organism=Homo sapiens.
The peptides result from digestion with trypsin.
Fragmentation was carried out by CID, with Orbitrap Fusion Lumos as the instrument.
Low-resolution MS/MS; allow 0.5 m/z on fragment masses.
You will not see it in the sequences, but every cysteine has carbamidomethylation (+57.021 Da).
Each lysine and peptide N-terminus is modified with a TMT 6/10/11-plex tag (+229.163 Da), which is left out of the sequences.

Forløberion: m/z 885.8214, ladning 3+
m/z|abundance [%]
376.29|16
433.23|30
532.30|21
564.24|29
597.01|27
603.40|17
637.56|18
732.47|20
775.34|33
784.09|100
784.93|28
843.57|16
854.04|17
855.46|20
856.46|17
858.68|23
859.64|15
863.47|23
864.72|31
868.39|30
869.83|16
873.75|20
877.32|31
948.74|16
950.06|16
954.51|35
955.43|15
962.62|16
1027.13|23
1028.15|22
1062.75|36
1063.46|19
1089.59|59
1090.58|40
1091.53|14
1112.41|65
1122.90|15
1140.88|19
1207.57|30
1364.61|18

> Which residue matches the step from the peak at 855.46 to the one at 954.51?
The separation is 99.05, consistent with valine (V) at residue mass 99.07.

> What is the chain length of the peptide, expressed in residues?
Number of residues: 19.

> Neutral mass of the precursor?
The calculation (m/z − 1.00728) × 3 returns 2654.442 Da.

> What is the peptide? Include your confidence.
VYSIYVHTVCDPLFEAVGK 99%

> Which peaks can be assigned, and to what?
y1 376.29, y2 433.23, y3 532.30, b8 2+ 597.01, y4 603.40, b9-H2O 2+ 637.56, y5 or y11 2+ 732.47, b11 2+ 784.09, b5 855.46, b6 954.51, b6 M+1 955.43, b14 2+ 962.62, b15 2+ 1027.13, b16 2+ 1062.75, y8 1089.59, y8 M+1 1090.58, b17 2+ 1112.41, b18 2+ 1140.88, y10 1364.61